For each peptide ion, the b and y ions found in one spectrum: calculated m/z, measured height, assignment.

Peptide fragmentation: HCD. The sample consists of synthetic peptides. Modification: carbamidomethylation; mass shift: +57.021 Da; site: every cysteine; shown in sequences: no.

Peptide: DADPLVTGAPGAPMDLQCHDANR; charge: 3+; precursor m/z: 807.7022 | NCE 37
175.12|15% y1
187.07|18% b2
302.10|23% b3
360.20|46% y3
399.15|46% b4
475.23|19% y4
507.23|10% y8++
512.24|20% b5
564.75|11% y9++
611.30|18% b6
612.28|35% y5
630.27|10% y10++
678.79|97% y11++
714.31|21% y12++
742.82|9% y13++
772.32|48% y6
791.35|84% y14++
826.87|4% y15++
840.41|4% b9
900.37|35% y7
1013.46|50% y8
1128.49|31% y9
1259.53|17% y10
1356.58|100% y11
1484.64|11% y13
1581.69|14% y14

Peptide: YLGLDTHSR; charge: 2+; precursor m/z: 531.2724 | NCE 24
175.12|1% y1
262.15|3% y2
277.15|27% b2
334.18|13% b3
364.69|1% y6++
393.20|33% y7++
399.21|3% y3
447.26|2% b4
449.74|22% y8++
500.26|9% y4
562.29|2% b5
615.28|22% y5
728.37|7% y6
785.39|100% y7
898.47|6% y8

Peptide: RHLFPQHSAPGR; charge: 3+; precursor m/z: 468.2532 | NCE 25
175.12|9% y1
277.66|5% b4++
312.66|57% y6++
329.19|18% y3
390.22|26% b6++
400.23|34% y4
407.25|17% b3
425.22|54% y8++
458.75|33% b7++
487.26|100% y5
498.75|5% y9++
502.26|21% b8++
554.32|71% b4
623.83|9% y11++
624.32|52% y6
651.37|5% b5
752.38|7% y7
779.43|65% b6
849.43|6% y8
996.50|6% y9

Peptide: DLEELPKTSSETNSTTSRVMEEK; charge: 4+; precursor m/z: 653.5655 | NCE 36
147.11|100% y1
229.12|96% b2
276.16|40% y2
327.17|4% y8+++
358.16|27% b3
405.20|6% y3
487.20|15% b4
490.25|8% y8++
536.24|7% y4
540.77|12% y9++
584.29|15% y10++
600.29|3% b5
635.31|4% y5
638.97|12% y17+++
641.31|19% y11++
659.65|6% b18+++
671.32|58% y18+++
691.83|15% y12++
709.02|9% y19+++
752.03|5% y20+++
756.35|10% y13++
795.05|12% y21+++
799.87|14% y14++
843.39|19% y15++
893.91|47% y16++
957.96|10% y17++
979.49|9% y8
1006.48|29% y18++
1080.54|9% y9
1167.57|7% y10

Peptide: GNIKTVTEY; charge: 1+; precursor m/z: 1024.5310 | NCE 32
172.07|79% b2
285.16|56% b3
413.25|36% b4
514.30|100% b5
613.37|47% b6
714.41|11% b7
740.38|29% y6
843.46|25% b8

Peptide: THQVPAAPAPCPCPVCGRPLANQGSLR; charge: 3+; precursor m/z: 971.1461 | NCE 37
175.12|15% y1
239.11|72% b2
367.17|76% b3
466.24|19% b4
705.37|3% b7
762.91|3% y14++
891.45|7% y16++
955.53|12% y9
970.51|11% b10
971.46|17% y17++
1019.99|15% y18++
1055.51|2% y19++
1104.04|38% y20++
1139.55|6% y21++
1175.07|7% y22++
1223.60|100% y23++
1227.59|2% b12
1273.13|11% y24++
1337.16|5% y25++

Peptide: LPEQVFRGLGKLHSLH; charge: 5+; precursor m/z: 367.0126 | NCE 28
156.08|100% y1
211.14|8% b2
247.13|41% y4++
269.16|17% y2
303.67|22% y5++
340.19|9% b3
356.19|30% y3
367.72|4% y6++
373.22|10% y10+++
396.23|11% y7++
422.25|89% y11+++
455.27|35% y12+++
464.26|2% b8++
468.25|14% b4
481.28|5% y9++
492.62|27% b13+++
493.25|34% y4
497.96|13% y13+++
540.97|13% y14+++
549.31|2% b10++
606.34|15% y5
632.87|13% y11++
682.40|9% y12++
738.43|6% b13++
746.43|2% y13++
791.45|3% y7

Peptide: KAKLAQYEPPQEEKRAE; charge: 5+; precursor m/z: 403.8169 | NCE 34
148.06|13% y1
200.14|4% b2
219.10|2% y2
252.15|2% y4++
256.68|5% b5++
316.67|3% y5++
320.71|3% b6++
328.23|2% b3
329.50|2% y8+++
361.85|7% y9+++
375.20|11% y3
381.19|1% y6++
402.24|16% b7++
441.32|1% b4
445.22|14% y7++
466.76|6% b8++
493.75|100% y8++
503.29|18% y4
515.29|3% b9++
542.28|53% y9++
547.63|2% b14+++
632.34|15% y5
640.41|8% b6
761.38|24% y6
803.48|2% b7
889.44|13% y7
986.49|7% y8

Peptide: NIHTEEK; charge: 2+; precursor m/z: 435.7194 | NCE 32
147.11|26% y1
228.13|8% b2
276.16|30% y2
322.16|45% y5++
365.19|17% b3
378.70|12% y6++
405.20|12% y3
466.24|5% b4
506.25|50% y4
595.28|6% b5
643.30|100% y5
724.33|5% b6

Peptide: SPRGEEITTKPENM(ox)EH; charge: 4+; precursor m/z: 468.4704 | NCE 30
156.08|16% y1
264.13|4% b5++
328.65|17% b6++
385.20|2% b7++
386.65|9% y6++
398.21|3% b4
435.72|3% b8++
450.70|14% y7++
501.22|15% y8++
527.26|17% b5
546.20|4% y4
550.29|6% b10++
551.75|61% y9++
595.28|6% y15+++
608.29|9% y10++
656.30|100% b6
769.38|7% b7
772.29|56% y6
900.39|6% y7

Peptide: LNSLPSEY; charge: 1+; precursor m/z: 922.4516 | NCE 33
182.08|7% y1
228.13|24% b2
311.12|11% y2
315.17|42% b3
398.16|13% y3
495.21|100% y4
608.29|4% y5